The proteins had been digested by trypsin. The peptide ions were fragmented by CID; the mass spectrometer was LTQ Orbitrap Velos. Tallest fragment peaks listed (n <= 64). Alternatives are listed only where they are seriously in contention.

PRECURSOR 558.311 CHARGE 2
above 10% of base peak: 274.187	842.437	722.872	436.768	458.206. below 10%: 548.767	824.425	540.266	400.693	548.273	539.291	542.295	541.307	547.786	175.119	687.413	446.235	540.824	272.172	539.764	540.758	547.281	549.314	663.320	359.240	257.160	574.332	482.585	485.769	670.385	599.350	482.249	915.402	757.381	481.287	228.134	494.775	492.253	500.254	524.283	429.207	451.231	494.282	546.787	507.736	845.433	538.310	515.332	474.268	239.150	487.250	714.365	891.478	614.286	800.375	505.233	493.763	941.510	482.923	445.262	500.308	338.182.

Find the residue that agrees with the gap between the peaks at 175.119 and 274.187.
A gap of 99.068 fits valine (V), residue mass 99.068.

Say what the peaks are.
y1 (175.119) | y2 (274.187) | y4 (446.235) | y5 (574.332) | y6 (687.413) | y8^2 (436.768) | y9^2 (494.282) | b5 (429.207) | b6 (542.295) | b7 (670.385) | b9 (842.437) | b10 (941.510) | y2-NH3 (257.160) | y9-NH3^2 (485.769) | b6-H2O (524.283) | b9-H2O (824.425)

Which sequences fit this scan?
GADGKLKGDVR
How sure: almost certain, 99%

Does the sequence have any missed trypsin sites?
2 skipped, after K5 and K7.

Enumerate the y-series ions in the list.
y1, y2, y4, y5, y6, y8 and y9.